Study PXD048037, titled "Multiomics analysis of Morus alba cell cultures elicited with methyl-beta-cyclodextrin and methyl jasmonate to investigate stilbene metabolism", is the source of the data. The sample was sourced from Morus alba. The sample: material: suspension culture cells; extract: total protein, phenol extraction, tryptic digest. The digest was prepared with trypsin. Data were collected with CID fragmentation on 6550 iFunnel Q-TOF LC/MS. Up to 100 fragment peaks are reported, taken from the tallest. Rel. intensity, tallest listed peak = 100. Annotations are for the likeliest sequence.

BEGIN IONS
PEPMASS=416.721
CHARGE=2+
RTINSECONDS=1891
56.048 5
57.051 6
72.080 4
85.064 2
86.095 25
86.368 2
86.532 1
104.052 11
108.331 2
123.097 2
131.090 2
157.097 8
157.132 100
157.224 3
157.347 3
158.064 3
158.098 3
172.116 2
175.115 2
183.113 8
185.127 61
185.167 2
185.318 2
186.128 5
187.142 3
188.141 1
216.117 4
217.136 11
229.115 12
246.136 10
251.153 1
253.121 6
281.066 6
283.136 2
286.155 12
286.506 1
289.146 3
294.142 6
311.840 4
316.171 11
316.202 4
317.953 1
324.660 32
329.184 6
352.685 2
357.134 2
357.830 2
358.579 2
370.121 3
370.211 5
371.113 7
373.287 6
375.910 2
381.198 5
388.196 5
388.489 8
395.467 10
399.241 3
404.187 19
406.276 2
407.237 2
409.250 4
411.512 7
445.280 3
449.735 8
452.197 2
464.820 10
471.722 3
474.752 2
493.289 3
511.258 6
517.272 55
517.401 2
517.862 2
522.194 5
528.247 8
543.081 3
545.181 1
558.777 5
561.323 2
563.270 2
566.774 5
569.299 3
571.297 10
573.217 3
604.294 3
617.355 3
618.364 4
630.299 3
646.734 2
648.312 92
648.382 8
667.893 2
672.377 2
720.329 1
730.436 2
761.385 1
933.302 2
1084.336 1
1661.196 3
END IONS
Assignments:
Imm-L/I 86.095
Imm-M 104.052
a2 157.132
b2 185.127
b2 M+1 186.128
b3 316.171
y5^2 324.660
y6^2 381.198
y3 404.187
y4 517.272
y5-H2O 630.299
y5 648.312
y6 761.385
Candidate: ALMLNDR
Certainty: 65%
Other contenders: none close
Measured neutral mass: 831.427 Da